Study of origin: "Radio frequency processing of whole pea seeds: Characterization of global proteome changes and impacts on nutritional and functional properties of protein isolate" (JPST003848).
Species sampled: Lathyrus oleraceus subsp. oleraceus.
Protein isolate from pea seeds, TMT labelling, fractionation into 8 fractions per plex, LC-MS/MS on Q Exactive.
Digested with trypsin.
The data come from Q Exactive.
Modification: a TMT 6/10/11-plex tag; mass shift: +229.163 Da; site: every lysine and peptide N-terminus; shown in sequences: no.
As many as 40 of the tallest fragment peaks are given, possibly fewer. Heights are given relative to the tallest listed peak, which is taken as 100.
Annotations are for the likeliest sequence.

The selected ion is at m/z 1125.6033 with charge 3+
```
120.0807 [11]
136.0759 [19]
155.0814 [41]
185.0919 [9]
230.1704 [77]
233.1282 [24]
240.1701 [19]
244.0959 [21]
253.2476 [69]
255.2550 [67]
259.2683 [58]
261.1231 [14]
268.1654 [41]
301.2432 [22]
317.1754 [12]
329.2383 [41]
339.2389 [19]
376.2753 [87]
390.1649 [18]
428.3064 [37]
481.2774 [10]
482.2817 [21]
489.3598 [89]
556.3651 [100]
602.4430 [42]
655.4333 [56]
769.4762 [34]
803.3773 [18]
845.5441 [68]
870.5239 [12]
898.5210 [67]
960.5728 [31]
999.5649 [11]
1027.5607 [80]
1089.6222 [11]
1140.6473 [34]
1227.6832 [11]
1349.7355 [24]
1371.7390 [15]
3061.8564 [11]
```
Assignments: immonium Y 136.0759; int(PG) 155.0814; int(SP) 185.0919; intact tag 230.1704; int(PY-28) 233.1282; int(PY) 261.1231; int(PGL) 268.1654; a1 301.2432; b1 329.2383; y1 376.2753; int(PYE) 390.1649; b2 428.3064; int(PGLVN) 481.2774; y2 489.3598; b3 556.3651; y3 602.4430; b4 655.4333; b5 769.4762; y5 845.5441; a6 870.5239; b6 898.5210; y6 960.5728; a7 999.5649; b7 1027.5607; y7 1089.6222; b8 1140.6473; b9 1227.6832; y9 1349.7355; b11 1371.7390
Call: VVQVNEELSGSPGLVNSSPYEN[+0.9840]GWIIK 99%
Modifications: deamidation on N22
Theoretical neutral mass: 3373.7811 Da
Mass error: +2.1 ppm
Explained intensity: 77%
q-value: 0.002
Protein: Glycine cleavage system H protein (KIW84_073349, A0A9D4ZVG3)
Order not shown by the fragments: G10-S11, P12-S18, P19-Y20, G23-W24